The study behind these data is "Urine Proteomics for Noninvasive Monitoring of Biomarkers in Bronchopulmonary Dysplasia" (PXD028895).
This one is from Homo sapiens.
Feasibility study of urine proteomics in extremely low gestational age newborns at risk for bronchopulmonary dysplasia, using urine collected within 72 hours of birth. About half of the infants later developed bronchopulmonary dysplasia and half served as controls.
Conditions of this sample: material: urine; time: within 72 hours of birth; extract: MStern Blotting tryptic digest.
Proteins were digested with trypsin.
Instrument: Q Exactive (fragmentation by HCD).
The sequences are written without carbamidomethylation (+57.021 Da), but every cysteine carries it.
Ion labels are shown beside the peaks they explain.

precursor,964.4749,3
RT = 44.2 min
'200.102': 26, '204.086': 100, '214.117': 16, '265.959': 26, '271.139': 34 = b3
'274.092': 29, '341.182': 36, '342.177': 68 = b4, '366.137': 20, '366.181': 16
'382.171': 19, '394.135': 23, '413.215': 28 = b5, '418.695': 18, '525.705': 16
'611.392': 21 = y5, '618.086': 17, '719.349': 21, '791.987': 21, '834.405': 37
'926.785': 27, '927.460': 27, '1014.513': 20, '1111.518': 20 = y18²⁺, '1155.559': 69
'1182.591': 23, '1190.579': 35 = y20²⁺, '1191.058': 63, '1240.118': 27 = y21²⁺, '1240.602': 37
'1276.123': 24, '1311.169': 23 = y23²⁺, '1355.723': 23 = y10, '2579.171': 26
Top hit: AAQAAVASYNMGSNSIYYFRDTHIIK
Confidence in the match: 90%
Other candidates: none found
PTMs: none
Chemical formula: C129H195N35O39S
Precursor error: -1.5 ppm
Bond coverage: 7 of 25
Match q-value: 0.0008
Organism: Homo sapiens
Observed mass: 2890.403 Da
Order taken from the database: A1-Q3, A7-S8, Y9-I16, Y17-D21, T22-K26